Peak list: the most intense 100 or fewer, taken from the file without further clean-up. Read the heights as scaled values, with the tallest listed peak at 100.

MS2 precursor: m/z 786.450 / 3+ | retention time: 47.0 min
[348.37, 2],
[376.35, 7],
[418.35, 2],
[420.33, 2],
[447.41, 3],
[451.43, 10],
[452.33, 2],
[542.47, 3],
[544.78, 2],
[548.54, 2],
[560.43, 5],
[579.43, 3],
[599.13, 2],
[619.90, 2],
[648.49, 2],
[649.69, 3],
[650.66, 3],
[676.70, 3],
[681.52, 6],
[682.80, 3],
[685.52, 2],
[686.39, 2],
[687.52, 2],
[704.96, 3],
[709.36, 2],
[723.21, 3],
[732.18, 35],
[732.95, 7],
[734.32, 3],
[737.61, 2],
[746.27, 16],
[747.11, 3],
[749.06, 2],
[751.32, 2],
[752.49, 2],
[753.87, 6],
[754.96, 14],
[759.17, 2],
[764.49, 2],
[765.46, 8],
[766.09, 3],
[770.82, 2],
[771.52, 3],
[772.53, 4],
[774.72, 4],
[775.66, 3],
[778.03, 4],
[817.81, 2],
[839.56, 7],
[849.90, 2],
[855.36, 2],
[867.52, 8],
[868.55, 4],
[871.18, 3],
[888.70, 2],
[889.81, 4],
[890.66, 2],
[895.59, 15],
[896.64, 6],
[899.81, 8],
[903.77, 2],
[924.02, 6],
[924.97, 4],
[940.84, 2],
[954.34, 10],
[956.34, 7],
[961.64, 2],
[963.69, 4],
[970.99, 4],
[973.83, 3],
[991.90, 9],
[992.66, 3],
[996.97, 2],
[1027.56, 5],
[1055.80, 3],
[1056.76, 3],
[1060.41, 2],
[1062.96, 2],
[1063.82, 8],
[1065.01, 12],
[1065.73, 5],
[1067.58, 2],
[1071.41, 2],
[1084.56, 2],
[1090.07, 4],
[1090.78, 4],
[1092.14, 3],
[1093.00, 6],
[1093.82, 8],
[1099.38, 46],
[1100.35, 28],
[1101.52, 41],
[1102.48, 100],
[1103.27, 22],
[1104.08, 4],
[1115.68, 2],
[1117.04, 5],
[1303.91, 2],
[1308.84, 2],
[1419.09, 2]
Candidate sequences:
1. [TMTpro]-AALGYDYK[TMTpro]GETEK[TMTpro] (prob. 99%)
Molecular formula: C88[13C]21H172N18[15N]6O32
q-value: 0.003
Taxon: Homo sapiens
Assigned peaks:
376.35 → b1
447.41 → b2
451.43 → y1
452.33 → y1 M+1
542.47 → b3-18
560.43 → b3
650.66 → y6(2+)
681.52 → y3
732.18 → y7(2+)
746.27 → b8(2+)
765.46 → b9-18(2+)
774.72 → b9(2+)
867.52 → y5
868.55 → y5 M+1
871.18 → y9(2+)
895.59 → b6
896.64 → b6 M+1
899.81 → y10(2+)
954.34 → b12(2+)
991.90 → y12(2+)

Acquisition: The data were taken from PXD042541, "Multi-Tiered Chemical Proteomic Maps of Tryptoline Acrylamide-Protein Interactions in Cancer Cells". The sample was prepared from Homo sapiens. The peptides result from digestion with trypsin. Ion dissociation was performed by CID. MS2 resolution: low (0.5 m/z tolerance).